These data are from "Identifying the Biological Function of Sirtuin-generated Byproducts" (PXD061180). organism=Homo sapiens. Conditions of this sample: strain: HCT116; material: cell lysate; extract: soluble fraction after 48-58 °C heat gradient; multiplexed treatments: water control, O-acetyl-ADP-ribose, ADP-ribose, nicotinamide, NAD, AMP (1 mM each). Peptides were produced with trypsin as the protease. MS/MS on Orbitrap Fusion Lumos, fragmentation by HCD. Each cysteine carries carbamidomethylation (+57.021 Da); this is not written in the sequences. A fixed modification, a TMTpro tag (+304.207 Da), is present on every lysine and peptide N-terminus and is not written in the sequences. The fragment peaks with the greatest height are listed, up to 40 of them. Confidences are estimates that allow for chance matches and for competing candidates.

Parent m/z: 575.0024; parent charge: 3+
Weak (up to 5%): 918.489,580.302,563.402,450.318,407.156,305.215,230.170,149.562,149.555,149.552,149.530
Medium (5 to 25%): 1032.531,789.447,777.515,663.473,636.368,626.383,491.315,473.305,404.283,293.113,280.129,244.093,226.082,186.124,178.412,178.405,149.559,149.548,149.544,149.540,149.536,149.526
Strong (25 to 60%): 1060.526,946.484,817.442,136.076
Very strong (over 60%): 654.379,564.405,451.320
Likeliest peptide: VSYYENVIK [confident, 99%]
PTMs: only the fixed ones | Molecular formula: C68[13C]14H129N13[15N]4O22 | Theoretical neutral mass: 1721.9849 Da | Share of listed intensity explained: 82% | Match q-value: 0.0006 | Organism: Homo sapiens | Measured neutral mass: 1721.985 Da | Residues the ladder does not order: none
Assignments: 136.076 = Y immonium; 226.082 = int EN-H2O; 244.093 = int EN; 293.113 = int YE; 305.215 = tag ion; 404.283 = b1; 407.156 = int YEN; 451.320 = y1; 473.305 = b2-H2O; 491.315 = b2; 564.405 = y2; 626.383 = a3; 636.368 = b3-H2O; 654.379 = b3; 663.473 = y3; 777.515 = y4; 789.447 = a4; 817.442 = b4; 918.489 = a5; 946.484 = b5; 1032.531 = a6; 1060.526 = b6